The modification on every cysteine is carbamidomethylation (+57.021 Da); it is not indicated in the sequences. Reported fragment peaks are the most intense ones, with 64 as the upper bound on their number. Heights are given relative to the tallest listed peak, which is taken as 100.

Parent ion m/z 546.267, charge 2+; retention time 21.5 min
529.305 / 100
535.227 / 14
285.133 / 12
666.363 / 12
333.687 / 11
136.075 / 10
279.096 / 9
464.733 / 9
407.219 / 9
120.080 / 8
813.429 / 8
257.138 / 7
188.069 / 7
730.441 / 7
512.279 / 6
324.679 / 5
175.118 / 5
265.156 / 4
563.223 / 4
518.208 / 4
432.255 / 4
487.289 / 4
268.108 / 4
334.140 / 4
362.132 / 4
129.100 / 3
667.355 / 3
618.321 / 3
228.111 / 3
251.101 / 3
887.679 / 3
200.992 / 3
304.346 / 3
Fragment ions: 175.118 = y1, 432.255 = y4, 529.305 = y5, 265.156 = y5^2, 666.363 = y6, 333.687 = y6^2, 813.429 = y7, 407.219 = y7^2, 464.733 = y8^2, 279.096 = b2, 563.223 = b4, 512.279 = y5-17, 324.679 = y6-18^2, 251.101 = a2, 535.227 = a4, 257.138 = int FH-28, 285.133 = int FH, 120.080 = imm. F, 136.075 = imm. Y
Peptide call: YDFHPAVSR
Certainty: very high, 99%
Modified residues: none; Calculated monoisotopic mass: 1090.5196 Da; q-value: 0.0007

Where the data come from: Proteins were subjected to digestion with trypsin. Data were collected with HCD fragmentation on Orbitrap Exploris 480.